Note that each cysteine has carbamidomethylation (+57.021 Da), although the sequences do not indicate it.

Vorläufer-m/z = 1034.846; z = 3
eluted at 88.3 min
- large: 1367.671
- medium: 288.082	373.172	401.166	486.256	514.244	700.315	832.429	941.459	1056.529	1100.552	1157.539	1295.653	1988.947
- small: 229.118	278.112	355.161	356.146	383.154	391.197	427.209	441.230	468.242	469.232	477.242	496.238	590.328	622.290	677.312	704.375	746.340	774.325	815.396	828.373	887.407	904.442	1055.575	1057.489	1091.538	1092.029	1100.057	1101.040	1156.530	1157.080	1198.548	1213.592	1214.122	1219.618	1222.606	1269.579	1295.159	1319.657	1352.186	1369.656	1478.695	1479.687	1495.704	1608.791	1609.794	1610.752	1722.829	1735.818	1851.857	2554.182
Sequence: N[Deamidated]GDLLYNIPIHELNQPITDLQWSHDR
How sure: very likely
Elemental formula: C138H208N38O44
Calculated mass: 3101.5207 Da
Explained intensity: 65%
Bonds covered: 16 of 25
Species: Sordaria macrospora
Neutral mass: 3101.516 Da
Residues the ladder does not order: N1-D3, N7-I8, P9-I10, H11-E12, P16-I17, T18-D19, H24-R26
Annotation:
y11: 1367.671
b3: 288.082
b5: 514.244
y9: 1157.539
y7: 941.459
b4: 401.166
y5: 700.315
a4: 373.172
y16: 1988.947
a5: 486.256
y6: 828.373
int PIHELN: 704.375
b8: 904.442
y18 2+: 1100.057
y13: 1609.794
int PIHEL: 590.328
b6: 677.312
b22 2+: 1295.159
y14: 1722.829
int PIHE: 477.242
y3: 427.209
b7-NH3: 774.325
y20 2+: 1213.592
b8-NH3: 887.407
int LYN: 391.197
y12-NH3 M+1: 1479.687
b4-H2O: 383.154
y12: 1495.704
y18-NH3 2+: 1091.538
b5-H2O: 496.238
y12-NH3: 1478.695
int DL: 229.118
int YN: 278.112

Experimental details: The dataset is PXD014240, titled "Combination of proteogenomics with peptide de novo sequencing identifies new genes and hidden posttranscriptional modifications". Taxon: Sordaria macrospora. Sample conditions: strain: R19027 (wild type); genotype: wild type; genome: PRJNA391581; material: mycelium; time: 7 days; medium: BMM liquid medium; method: trypsin digestion, pH 8. The peptides come from proteins digested with trypsin.